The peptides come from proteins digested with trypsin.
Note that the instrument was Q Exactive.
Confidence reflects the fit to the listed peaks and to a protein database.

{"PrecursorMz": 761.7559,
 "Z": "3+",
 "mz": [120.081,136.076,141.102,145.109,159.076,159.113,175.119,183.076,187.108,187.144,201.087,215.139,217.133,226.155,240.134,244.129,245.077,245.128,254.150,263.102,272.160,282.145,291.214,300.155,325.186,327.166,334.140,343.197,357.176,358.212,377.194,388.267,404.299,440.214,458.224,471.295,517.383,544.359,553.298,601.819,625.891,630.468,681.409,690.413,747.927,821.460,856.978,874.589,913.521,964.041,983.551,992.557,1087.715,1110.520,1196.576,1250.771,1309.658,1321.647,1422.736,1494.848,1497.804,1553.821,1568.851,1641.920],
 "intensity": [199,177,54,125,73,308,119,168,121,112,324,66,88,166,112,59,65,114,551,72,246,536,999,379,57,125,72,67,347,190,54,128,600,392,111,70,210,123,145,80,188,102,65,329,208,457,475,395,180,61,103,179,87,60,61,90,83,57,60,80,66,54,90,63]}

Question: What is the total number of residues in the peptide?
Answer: 19 amino acid residues.

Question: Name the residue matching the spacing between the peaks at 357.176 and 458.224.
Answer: The separation is 101.048, consistent with threonine (T) at residue mass 101.048.

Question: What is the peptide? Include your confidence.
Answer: [+42.0106]-ASVGTLAFDEYGRPFLIIK[+144.1021]
Match confidence: firm, 99%

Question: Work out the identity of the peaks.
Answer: y1 at 291.214 | y2 at 404.299 | y3 at 517.383 | y4 at 630.468 | y6 at 874.589 | y8 at 1087.715 | y8(2+) at 544.359 | y9 at 1250.771 | y9(2+) at 625.891 | y10(2+) at 690.413 | y11 at 1494.848 | y11(2+) at 747.927 | y12 at 1641.920 | y12(2+) at 821.460 | y13(2+) at 856.978 | y14(2+) at 913.521 | y15(2+) at 964.041 | y16(2+) at 992.557 | b2 at 201.087 | b3 at 300.155 | b4 at 357.176 | b5 at 458.224 | y10-H2O(2+) at 681.409 | y16-H2O(2+) at 983.551 | b2-H2O at 183.076 | b3-H2O at 282.145 | b5-H2O at 440.214 | b6-H2O at 553.298 | a3 at 272.160 | internal-GT at 159.076 | internal-SV-CO at 159.113 | internal-SV at 187.108 | internal-TL-CO at 187.144 | internal-TL at 215.139 | internal-PF-CO at 217.133 | internal-SVG at 244.129 | internal-DE at 245.077 | internal-PF at 245.128 | internal-FD at 263.102 | internal-AFD at 334.140 | internal-GTLA at 343.197 | internal-PFL at 358.212 | internal-YGR at 377.194 | internal-PFLI at 471.295 | Imm-F at 120.081 | Imm-Y at 136.076 | intact tag at 145.109